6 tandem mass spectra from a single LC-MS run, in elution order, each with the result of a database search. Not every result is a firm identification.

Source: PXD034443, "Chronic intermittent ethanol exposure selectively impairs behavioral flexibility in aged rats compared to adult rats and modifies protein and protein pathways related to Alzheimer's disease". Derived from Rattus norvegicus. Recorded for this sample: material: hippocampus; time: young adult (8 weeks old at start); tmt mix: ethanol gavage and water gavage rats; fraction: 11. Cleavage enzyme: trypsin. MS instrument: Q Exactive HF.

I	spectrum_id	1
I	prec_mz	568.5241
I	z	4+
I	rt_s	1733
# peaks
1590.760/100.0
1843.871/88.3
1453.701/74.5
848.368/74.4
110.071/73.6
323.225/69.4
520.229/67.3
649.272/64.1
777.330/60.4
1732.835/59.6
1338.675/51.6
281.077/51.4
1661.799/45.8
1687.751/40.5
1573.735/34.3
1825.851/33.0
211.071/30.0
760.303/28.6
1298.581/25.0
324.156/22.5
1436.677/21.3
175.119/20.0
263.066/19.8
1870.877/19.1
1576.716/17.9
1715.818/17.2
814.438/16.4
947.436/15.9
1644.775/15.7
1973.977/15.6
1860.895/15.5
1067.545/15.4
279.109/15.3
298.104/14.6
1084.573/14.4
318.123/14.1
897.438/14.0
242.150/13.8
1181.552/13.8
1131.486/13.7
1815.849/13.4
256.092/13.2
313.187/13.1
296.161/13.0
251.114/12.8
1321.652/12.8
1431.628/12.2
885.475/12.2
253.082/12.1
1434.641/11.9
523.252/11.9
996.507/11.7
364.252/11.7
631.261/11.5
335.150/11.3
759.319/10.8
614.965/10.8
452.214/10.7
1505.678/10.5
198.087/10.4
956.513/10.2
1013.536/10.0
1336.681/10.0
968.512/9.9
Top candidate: (+304.21)-N(-17.03)EAIQAAHDSVAQEGQC(+57.02)R
Posterior probability: 25%
Alternative assignments: (+304.21)-NEAIQ(-17.03)AAHDSVAQEGQC(+57.02)R (10%)
Assignments (first sequence):
- 175.119: y1
- 335.150: y2
- 520.229: y4
- 649.272: y5
- 777.330: y6
- 848.368: y7
- 947.436: y8
- 318.123: y2-NH3
- 631.261: y5-H2O
- 759.319: y6-H2O
- 760.303: y6-NH3
- 1131.486: y10-H2O
- 313.187: internal-AIQ
- 110.071: immonium H

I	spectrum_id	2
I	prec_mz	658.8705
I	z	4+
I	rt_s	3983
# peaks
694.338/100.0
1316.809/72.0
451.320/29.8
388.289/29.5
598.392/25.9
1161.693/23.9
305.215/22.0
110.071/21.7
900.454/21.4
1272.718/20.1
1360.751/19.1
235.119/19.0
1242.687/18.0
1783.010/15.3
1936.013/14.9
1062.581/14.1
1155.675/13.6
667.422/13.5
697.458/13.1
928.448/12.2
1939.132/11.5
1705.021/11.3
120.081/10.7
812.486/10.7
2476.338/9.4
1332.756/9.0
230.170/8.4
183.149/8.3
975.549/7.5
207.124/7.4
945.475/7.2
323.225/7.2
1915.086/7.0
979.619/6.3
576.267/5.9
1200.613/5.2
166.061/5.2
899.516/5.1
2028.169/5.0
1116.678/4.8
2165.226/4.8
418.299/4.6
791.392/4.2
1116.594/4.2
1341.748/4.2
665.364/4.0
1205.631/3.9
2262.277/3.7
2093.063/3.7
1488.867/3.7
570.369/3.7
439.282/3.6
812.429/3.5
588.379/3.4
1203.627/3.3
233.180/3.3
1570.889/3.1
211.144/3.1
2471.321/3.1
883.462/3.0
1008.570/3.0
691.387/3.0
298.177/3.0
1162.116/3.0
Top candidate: (+304.21)-Q(-17.03)YDPHK(+304.21)PISYDVFK(+304.21)
Posterior probability: 70%
Assignments:
- 451.320: y1
- 598.392: y2
- 697.458: y3
- 812.486: y4
- 975.549: y5
- 1062.581: y6
- 1272.718: y8
- 1705.021: y9
- 1939.132: y11
- 694.338: b3
- 791.392: b4
- 928.448: b5
- 1360.751: b6
- 1570.889: b8
- 1936.013: b11
- 900.454: a5
- 1332.756: a6
- 183.149: internal-PI-CO
- 207.124: internal-PH-CO
- 211.144: internal-PI
- 235.119: internal-PH
- 298.177: internal-PIS
- 570.369: internal-HK(+304.21)
- 576.267: internal-PISYD
- 667.422: internal-PHK(+304.21)
- 110.071: immonium H
- 120.081: immonium F
- 305.215: tag ion

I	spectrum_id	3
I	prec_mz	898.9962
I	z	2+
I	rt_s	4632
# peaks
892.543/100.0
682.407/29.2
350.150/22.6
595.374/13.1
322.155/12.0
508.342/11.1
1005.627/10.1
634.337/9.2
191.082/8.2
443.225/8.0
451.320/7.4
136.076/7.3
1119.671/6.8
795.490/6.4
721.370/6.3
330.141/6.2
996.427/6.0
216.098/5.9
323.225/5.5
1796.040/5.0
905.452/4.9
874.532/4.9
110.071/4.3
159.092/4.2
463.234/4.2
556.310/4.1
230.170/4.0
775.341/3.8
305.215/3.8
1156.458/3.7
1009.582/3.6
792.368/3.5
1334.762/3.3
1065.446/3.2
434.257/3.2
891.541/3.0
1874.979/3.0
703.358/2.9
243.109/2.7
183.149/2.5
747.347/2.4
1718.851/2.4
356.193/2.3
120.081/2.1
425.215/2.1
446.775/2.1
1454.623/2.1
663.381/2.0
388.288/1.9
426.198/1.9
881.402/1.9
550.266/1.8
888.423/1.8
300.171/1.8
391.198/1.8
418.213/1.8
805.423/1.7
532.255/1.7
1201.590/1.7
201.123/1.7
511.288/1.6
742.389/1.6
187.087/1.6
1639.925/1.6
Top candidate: YWLSQNLPISSGK(+304.21)
Posterior probability: 99%
Assignments:
- 451.320: y1
- 508.342: y2
- 595.374: y3
- 682.407: y4
- 795.490: y5
- 892.543: y6
- 446.775: y6 2+
- 1005.627: y7
- 1119.671: y8
- 1334.762: y10
- 350.150: b2
- 463.234: b3
- 550.266: b4
- 792.368: b6
- 905.452: b7
- 874.532: y6-H2O
- 532.255: b4-H2O
- 775.341: b6-NH3
- 888.423: b7-NH3
- 322.155: a2
- 201.123: internal-LS
- 216.098: internal-SQ
- 243.109: internal-QN
- 300.171: internal-WL
- 330.141: internal-SQN
- 356.193: internal-QNL
- 443.225: internal-LSQN
- 136.076: immonium Y
- 159.092: immonium W
- 305.215: tag ion

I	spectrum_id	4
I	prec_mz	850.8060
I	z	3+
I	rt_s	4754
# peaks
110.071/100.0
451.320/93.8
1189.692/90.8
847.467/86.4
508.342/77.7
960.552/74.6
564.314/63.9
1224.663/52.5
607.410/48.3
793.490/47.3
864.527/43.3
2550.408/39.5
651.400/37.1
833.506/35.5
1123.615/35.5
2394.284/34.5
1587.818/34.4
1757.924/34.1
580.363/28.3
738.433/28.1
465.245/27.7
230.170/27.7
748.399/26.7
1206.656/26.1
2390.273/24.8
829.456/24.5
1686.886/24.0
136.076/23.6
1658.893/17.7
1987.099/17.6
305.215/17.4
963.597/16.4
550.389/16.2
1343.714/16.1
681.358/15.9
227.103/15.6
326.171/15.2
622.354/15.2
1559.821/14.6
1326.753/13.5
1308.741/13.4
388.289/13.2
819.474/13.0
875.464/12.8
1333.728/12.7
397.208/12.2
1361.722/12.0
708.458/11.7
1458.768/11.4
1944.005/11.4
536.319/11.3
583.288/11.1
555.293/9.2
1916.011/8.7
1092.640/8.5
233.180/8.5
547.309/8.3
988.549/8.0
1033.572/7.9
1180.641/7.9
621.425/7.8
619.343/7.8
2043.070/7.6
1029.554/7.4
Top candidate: (+304.21)-C(+57.02)VPSVIYTHPEVAWVGK(+304.21)
Posterior probability: 99%
Assignments:
- 451.320: y1
- 508.342: y2
- 607.410: y3
- 793.490: y4
- 864.527: y5
- 963.597: y6
- 1092.640: y7
- 1189.692: y8
- 1326.753: y9
- 1987.099: y15
- 465.245: b1
- 564.314: b2
- 748.399: b4
- 847.467: b5
- 960.552: b6
- 1123.615: b7
- 1224.663: b8
- 1361.722: b9
- 681.358: b9 2+
- 1458.768: b10
- 1587.818: b11
- 1686.886: b12
- 1757.924: b13
- 1944.005: b14
- 2043.070: b15
- 1308.741: y9-H2O
- 829.456: b5-H2O
- 1206.656: b8-H2O
- 1343.714: b9-H2O
- 536.319: a2
- 819.474: a5
- 1333.728: a9
- 1559.821: a11
- 1658.893: a12
- 1916.011: a14
- 2550.408: p
- 227.103: internal-PE
- 326.171: internal-PEV
- 397.208: internal-PEVA
- 583.288: internal-PEVAW
- 110.071: immonium H
- 136.076: immonium Y
- 305.215: tag ion

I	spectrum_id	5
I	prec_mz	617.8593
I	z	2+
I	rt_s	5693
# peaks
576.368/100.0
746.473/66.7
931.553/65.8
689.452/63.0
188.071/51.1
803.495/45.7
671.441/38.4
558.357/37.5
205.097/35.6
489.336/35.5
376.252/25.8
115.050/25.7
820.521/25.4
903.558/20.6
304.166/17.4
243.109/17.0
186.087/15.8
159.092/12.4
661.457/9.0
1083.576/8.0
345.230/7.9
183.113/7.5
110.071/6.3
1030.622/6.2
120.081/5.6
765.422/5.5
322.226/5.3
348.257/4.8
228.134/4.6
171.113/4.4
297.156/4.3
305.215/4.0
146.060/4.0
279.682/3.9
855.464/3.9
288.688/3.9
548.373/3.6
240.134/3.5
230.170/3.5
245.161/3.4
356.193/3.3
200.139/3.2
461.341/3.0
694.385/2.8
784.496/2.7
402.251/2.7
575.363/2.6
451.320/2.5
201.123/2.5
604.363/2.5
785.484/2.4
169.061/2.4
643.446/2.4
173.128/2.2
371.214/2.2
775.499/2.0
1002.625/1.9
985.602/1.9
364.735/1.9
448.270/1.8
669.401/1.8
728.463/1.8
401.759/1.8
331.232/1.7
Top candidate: (+304.21)-ALSLGGQVW
Posterior probability: 99%
Assignments:
- 205.097: y1
- 304.166: y2
- 376.252: b1
- 489.336: b2
- 576.368: b3
- 689.452: b4
- 746.473: b5
- 803.495: b6
- 931.553: b7
- 1030.622: b8
- 558.357: b3-H2O
- 671.441: b4-H2O
- 728.463: b5-H2O
- 785.484: b6-H2O
- 348.257: a1
- 461.341: a2
- 548.373: a3
- 661.457: a4
- 775.499: a6
- 903.558: a7
- 1002.625: a8
- 115.050: internal-GG
- 171.113: internal-LG
- 173.128: internal-LS-CO
- 183.113: internal-LS-H2O
- 186.087: internal-GQ
- 200.139: internal-QV-CO
- 201.123: internal-LS
- 228.134: internal-QV
- 243.109: internal-GGQ
- 356.193: internal-LGGQ
- 159.092: immonium W
- 305.215: tag ion

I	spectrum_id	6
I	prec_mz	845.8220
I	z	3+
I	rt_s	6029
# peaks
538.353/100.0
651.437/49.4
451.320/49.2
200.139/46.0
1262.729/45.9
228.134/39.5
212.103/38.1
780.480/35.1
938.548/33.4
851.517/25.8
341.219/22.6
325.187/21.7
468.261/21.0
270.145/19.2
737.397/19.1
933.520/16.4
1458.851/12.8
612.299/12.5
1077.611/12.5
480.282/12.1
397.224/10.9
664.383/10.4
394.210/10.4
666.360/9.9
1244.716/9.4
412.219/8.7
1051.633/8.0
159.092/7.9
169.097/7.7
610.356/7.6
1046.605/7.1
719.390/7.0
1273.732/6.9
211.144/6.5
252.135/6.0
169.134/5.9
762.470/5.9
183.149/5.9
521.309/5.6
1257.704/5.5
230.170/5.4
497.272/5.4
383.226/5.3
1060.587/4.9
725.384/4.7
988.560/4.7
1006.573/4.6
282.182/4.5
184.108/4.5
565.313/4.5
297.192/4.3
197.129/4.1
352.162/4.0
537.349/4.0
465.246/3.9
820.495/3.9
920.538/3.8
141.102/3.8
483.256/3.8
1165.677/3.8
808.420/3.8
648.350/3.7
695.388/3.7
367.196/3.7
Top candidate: NILPATPIWAPVPNLSAELSK(+304.21)
Posterior probability: 99%
Assignments:
- 451.320: y1
- 538.353: y2
- 651.437: y3
- 780.480: y4
- 851.517: y5
- 938.548: y6
- 1051.633: y7
- 1165.677: y8
- 1262.729: y9
- 1458.851: y11
- 228.134: b2
- 341.219: b3
- 610.356: b6
- 820.495: b8
- 1006.573: b9
- 1077.611: b10
- 1273.732: b12
- 762.470: y4-H2O
- 920.538: y6-H2O
- 1244.716: y9-H2O
- 988.560: b9-H2O
- 1060.587: b10-NH3
- 200.139: a2
- 141.102: internal-PA-CO
- 169.097: internal-PA
- 169.134: internal-PV-CO
- 183.149: internal-LP-CO
- 184.108: internal-PN-CO
- 197.129: internal-PV
- 211.144: internal-LP
- 212.103: internal-PN
- 252.135: internal-PAT-H2O
- 270.145: internal-PAT
- 282.182: internal-LPA
- 325.187: internal-PNL
- 367.196: internal-PATP
- 397.224: internal-PIW
- 412.219: internal-PNLS
- 468.261: internal-PIWA
- 480.282: internal-PATPI
- 483.256: internal-PNLSA
- 521.309: internal-PVPNL
- 565.313: internal-PIWAP
- 612.299: internal-PNLSAE
- 664.383: internal-PIWAPV
- 666.360: internal-PATPIW
- 159.092: immonium W